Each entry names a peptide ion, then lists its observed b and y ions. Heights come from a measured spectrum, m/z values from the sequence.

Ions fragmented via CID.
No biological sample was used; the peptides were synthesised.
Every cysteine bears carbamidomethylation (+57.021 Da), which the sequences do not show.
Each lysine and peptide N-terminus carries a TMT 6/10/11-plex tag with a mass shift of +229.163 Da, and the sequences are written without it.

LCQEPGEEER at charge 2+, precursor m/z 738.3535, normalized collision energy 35
peak 304.162 / 1700 y2, peak 343.254 / 1000 b1, peak 433.204 / 1100 y3, peak 503.285 / 900 b2, peak 562.247 / 100 y4, peak 619.268 / 200 y5
peak 631.344 / 1899 b3, peak 716.321 / 10000 y6, peak 760.386 / 9399 b4, peak 845.364 / 600 y7, peak 857.439 / 200 b5, peak 914.460 / 400 b6
peak 973.422 / 400 y8, peak 1043.503 / 2800 b7, peak 1133.453 / 2100 y9, peak 1172.546 / 3401 b8, peak 1301.588 / 2400 b9

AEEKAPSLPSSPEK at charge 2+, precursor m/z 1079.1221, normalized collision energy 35
peak 376.276 / 1600 y1, peak 430.250 / 300 b2, peak 505.318 / 200 y2, peak 559.292 / 500 b3, peak 586.340 / 100 b7++, peak 602.371 / 3601 y3
peak 642.882 / 200 b8++, peak 689.403 / 1300 y4, peak 776.435 / 400 y5, peak 778.440 / 200 b11++, peak 799.980 / 1200 y11++, peak 864.501 / 1300 y12++
peak 873.488 / 10000 y6, peak 891.488 / 300 b13++, peak 916.550 / 3999 b4, peak 929.022 / 900 y13++, peak 986.572 / 1700 y7, peak 987.588 / 7402 b5
peak 1084.640 / 200 b6, peak 1170.657 / 6699 y9, peak 1171.672 / 3799 b7, peak 1241.694 / 1899 y10, peak 1284.756 / 5601 b8, peak 1381.809 / 200 b9
peak 1468.841 / 600 b10, peak 1555.873 / 1100 b11, peak 1598.952 / 400 y11, peak 1727.994 / 200 y12, peak 1781.969 / 700 b13, peak 1857.037 / 100 y13

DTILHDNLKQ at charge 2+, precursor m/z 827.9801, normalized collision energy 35
peak 345.197 / 1700 b1, peak 446.245 / 1899 b2, peak 492.277 / 300 y6++, peak 504.334 / 1500 y2, peak 548.819 / 200 y7++, peak 559.329 / 3601 b3
peak 576.317 / 200 b8++, peak 605.361 / 200 y8++, peak 617.418 / 1100 y3, peak 655.885 / 1000 y9++, peak 672.413 / 5298 b4, peak 731.461 / 7002 y4
peak 754.945 / 10000 b9++, peak 809.472 / 4399 b5, peak 846.488 / 2900 y5, peak 924.499 / 6401 b6, peak 983.547 / 5698 y6, peak 1038.542 / 900 b7
peak 1096.631 / 3501 y7, peak 1151.626 / 1100 b8, peak 1209.715 / 700 y8, peak 1310.763 / 1700 y9

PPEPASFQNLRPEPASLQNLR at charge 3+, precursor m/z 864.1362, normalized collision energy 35
peak 327.223 / 102 b1, peak 449.759 / 306 y8++, peak 553.318 / 3774 b3, peak 562.807 / 306 y10++, peak 640.857 / 204 y11++, peak 643.389 / 204 y5
peak 697.399 / 510 y12++, peak 721.408 / 919 b5, peak 730.421 / 510 y6, peak 733.901 / 3979 b11++, peak 754.421 / 204 y13++, peak 782.428 / 816 b12++
peak 801.458 / 204 y7, peak 808.440 / 816 b6, peak 818.450 / 306 y14++, peak 846.949 / 6123 b13++, peak 891.984 / 306 y15++, peak 895.475 / 102 b14++
peak 898.510 / 6123 y8, peak 930.994 / 1021 b15++, peak 935.500 / 306 y16++, peak 955.509 / 510 b7, peak 974.510 / 1531 b16++, peak 1019.545 / 10000 y18++
peak 1027.553 / 102 y9, peak 1031.052 / 1428 b17++, peak 1083.567 / 1122 b8, peak 1095.081 / 1837 b18++, peak 1124.606 / 5308 y10, peak 1132.593 / 7959 y20++
peak 1152.103 / 1224 b19++, peak 1197.610 / 408 b9, peak 1208.645 / 2245 b20++, peak 1310.694 / 408 b10

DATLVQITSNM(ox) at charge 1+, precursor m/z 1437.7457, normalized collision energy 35
peak 416.234 / 300 b2, peak 468.176 / 100 y4, peak 517.282 / 1500 b3, peak 630.366 / 3501 b4, peak 709.319 / 200 y6, peak 729.434 / 6099 b5
peak 857.493 / 8901 b6, peak 970.577 / 10000 b7, peak 1022.519 / 100 y9, peak 1071.625 / 4099 b8, peak 1093.556 / 200 y10, peak 1158.657 / 1200 b9
peak 1272.700 / 4099 b10

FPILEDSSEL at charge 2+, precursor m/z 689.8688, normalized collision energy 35
peak 261.145 / 834 y2, peak 377.239 / 4166 b1, peak 435.209 / 834 y4, peak 550.235 / 10000 y5, peak 587.375 / 8332 b3, peak 679.278 / 2500 y6
peak 700.460 / 4166 b4, peak 792.362 / 4166 y7, peak 829.502 / 6668 b5, peak 944.529 / 2500 b6, peak 1002.499 / 3334 y9, peak 1031.561 / 6668 b7
peak 1118.593 / 5834 b8, peak 1247.636 / 1667 b9

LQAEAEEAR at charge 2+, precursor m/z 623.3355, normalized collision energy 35
peak 175.119 / 100 y1, peak 246.156 / 5801 y2, peak 343.254 / 1801 b1, peak 375.199 / 1899 y3, peak 471.313 / 1700 b2, peak 504.241 / 200 y4
peak 542.350 / 1100 b3, peak 575.278 / 3401 y5, peak 671.393 / 4600 b4, peak 704.321 / 600 y6, peak 742.430 / 2000 b5, peak 775.358 / 1700 y7
peak 871.472 / 5000 b6, peak 903.417 / 2800 y8, peak 1000.515 / 10000 b7, peak 1071.552 / 1801 b8

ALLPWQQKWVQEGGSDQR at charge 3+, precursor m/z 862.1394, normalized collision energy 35
peak 301.207 / 700 b1, peak 303.178 / 2100 y2, peak 414.291 / 1300 b2, peak 527.375 / 2200 b3, peak 619.279 / 900 y6, peak 712.445 / 1300 b8++
peak 748.322 / 300 y7, peak 759.897 / 200 y11++, peak 805.485 / 1500 b9++, peak 810.508 / 300 b5, peak 823.926 / 100 y12++, peak 855.019 / 100 b10++
peak 876.381 / 300 y8, peak 919.048 / 1000 b11++, peak 938.566 / 200 b6, peak 975.449 / 500 y9, peak 983.569 / 1700 b12++, peak 1012.080 / 200 b13++
peak 1029.521 / 3101 y15++, peak 1040.591 / 200 b14++, peak 1066.625 / 200 b7, peak 1084.107 / 300 b15++, peak 1086.063 / 800 y16++, peak 1141.620 / 10000 b16++
peak 1142.605 / 3401 y17++, peak 1161.528 / 400 y10, peak 1205.650 / 700 b17++, peak 1423.883 / 100 b8